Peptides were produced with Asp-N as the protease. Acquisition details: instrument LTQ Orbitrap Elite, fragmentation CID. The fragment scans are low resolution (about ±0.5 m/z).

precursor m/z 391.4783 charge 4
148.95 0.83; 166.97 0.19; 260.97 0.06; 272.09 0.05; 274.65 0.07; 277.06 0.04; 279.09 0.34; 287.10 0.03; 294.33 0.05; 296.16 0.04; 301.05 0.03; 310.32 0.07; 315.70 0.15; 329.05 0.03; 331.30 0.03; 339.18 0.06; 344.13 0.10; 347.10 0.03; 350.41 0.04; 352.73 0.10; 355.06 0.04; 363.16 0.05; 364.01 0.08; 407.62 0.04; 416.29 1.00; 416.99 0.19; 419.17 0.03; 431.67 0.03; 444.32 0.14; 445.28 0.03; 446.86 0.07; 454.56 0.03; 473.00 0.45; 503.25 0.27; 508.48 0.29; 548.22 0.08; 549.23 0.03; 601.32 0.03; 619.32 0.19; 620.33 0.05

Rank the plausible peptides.
DRFEALGIKSSKVL, 99%

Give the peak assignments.
416.29 is y8 2+, 473.00 is y9 2+, 508.48 is y10 2+, 619.32 is b5, 315.70 is y9 3+, 344.13 is b9 3+, 548.22 is b4, 272.09 is b2, 620.33 is b5 isotope, 549.23 is b4 isotope, 601.32 is b5-H2O, 419.17 is b3

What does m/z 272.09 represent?
m/z 272.09 = b2; the first 2 residues (DR), charge 1+.

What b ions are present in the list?
b2, b3, b4, b5 and b9.

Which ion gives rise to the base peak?
At m/z 416.29: y8 2+, corresponding to the last 8 residues (GIKSSKVL), charge 2+.

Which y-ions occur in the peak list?
y8, y9 and y10.